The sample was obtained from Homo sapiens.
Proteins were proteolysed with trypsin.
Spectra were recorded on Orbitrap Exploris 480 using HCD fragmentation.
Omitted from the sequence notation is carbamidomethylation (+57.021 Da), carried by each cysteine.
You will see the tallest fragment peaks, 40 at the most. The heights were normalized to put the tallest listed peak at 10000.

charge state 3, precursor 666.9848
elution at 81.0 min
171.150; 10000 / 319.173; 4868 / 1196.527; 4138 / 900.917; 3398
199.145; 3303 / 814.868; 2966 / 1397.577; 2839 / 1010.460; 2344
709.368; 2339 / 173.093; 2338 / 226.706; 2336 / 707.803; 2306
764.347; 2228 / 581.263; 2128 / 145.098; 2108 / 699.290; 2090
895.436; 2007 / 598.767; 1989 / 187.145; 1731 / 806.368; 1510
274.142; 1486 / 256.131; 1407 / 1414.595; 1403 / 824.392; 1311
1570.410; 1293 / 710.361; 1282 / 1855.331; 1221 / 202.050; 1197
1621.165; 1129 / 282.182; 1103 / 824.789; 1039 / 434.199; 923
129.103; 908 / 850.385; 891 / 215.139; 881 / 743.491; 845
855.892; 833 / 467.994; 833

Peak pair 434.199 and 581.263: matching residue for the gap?
The observed gap, 147.064, agrees with the residue mass of phenylalanine (F), 147.068.

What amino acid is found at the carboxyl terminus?
Arginine, written R.

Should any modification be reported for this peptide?
Yes. Reportable: dioxidation on W7.

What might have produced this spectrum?
VVTATLW[Dioxidation]GEDADKFDGSR, 0.90

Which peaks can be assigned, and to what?
internal TA-CO 145.098, a2 171.150, internal TA 173.093, internal TL-CO 187.145, b2 199.145, internal TL 215.139, internal TAT-H2O 256.131, internal TAT 274.142, b3-H2O 282.182, y3 319.173, y4 434.199, y5 581.263, y11(2+) 598.767, y12-NH3(2+) 699.290, y12(2+) 707.803, y6 709.368, y13(2+) 764.347, y14(2+) 814.868, y7 824.392, y15(2+) 850.385, y8 895.436, y16(2+) 900.917, y9 1010.460, y11 1196.527, y12-NH3 1397.577, y12 1414.595

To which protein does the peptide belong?
Replication protein A 70 kDa DNA-binding subunit (RPA1, P27694), residues 355 to 372.

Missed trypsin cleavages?
After K13; 1 in total.

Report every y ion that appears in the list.
y3, y4, y5, y6, y7, y8, y9, y11, y12, y13, y14, y15 and y16.